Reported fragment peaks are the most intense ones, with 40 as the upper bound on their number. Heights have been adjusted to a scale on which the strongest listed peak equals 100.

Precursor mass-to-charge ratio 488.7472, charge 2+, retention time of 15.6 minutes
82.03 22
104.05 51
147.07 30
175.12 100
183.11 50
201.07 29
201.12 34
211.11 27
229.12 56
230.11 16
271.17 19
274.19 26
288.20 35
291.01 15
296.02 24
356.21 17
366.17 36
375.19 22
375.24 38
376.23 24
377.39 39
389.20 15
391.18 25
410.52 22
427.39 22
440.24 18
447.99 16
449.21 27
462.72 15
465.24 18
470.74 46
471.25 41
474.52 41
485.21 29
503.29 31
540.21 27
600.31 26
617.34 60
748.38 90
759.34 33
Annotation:
175.12,y1 +R
274.19,y2 +V
375.24,y3 +T
503.29,y4 +Q
617.34,y5 +N
748.38,y6 +M
229.12,b2 +EV
600.31,y5-NH3
211.11,b2-H2O
201.12,a2
230.11,int(QT)
104.05,immonium M
Peptide call: EVMNQTVR (0.99)
Molecular formula: C39H69N13O14S
Explained intensity: 42%
Cleavages seen: 6 of 7
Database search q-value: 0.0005
Measured neutral mass: 975.480 Da
Order not fixed by the main ion series: E1-V2

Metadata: The sample originates from Morus alba. Recorded for this sample: material: suspension culture cells; extract: total protein, phenol extraction, tryptic digest; treatment: control (unelicited); time: 72 h. Protease used: trypsin. MS/MS on 6550 iFunnel Q-TOF LC/MS, fragmentation by CID.